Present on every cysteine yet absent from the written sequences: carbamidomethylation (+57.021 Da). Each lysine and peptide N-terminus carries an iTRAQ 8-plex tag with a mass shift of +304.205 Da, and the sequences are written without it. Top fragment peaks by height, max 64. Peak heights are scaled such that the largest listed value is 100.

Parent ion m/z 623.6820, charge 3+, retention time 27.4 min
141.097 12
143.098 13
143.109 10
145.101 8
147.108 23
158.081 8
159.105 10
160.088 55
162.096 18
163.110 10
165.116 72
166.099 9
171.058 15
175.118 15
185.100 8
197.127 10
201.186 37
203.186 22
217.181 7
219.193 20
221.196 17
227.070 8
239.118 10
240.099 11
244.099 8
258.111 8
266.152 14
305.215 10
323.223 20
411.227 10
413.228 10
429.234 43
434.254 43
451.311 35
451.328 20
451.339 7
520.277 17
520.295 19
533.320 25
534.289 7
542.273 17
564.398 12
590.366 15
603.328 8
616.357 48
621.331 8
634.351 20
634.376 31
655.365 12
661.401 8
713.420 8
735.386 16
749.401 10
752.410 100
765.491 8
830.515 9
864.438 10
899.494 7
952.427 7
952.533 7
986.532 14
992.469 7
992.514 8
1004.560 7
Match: EVTPVSSIPIETHR 99%
PTMs: only the fixed ones
Formula: C75[13C]7H137N22[15N]O26
Calculated mass: 1868.0310 Da
Precursor error: -3.7 ppm
Bonds covered: 11 of 13
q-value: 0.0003
Neutral mass: 1868.024 Da
Identified fragments:
y1+	175.118
tag ion	305.215
y3+	413.228
b1+	434.254
y9++	520.277
b2+	533.320
y4+	542.273
b3-H2O+	616.357
b3+	634.376
y5+	655.365
b4-H2O+	713.420
y6-NH3+	735.386
y6+	752.410
y8+	952.533
b7-H2O+	986.532
b7+	1004.560

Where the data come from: Species of origin: Mus musculus. Experimental condition: material: cultured fibroblast cells; time: 24 h treatment; medium: DMEM with 10% fetal bovine serum; mixed in run: normal NIH-3T3 and Ras-transformed NIH-3T3 cells treated with vehicle (DMSO), geldanamycin, PU-H71 or pochoxime A. Digestion protease: trypsin. Data acquired on TripleTOF 5600.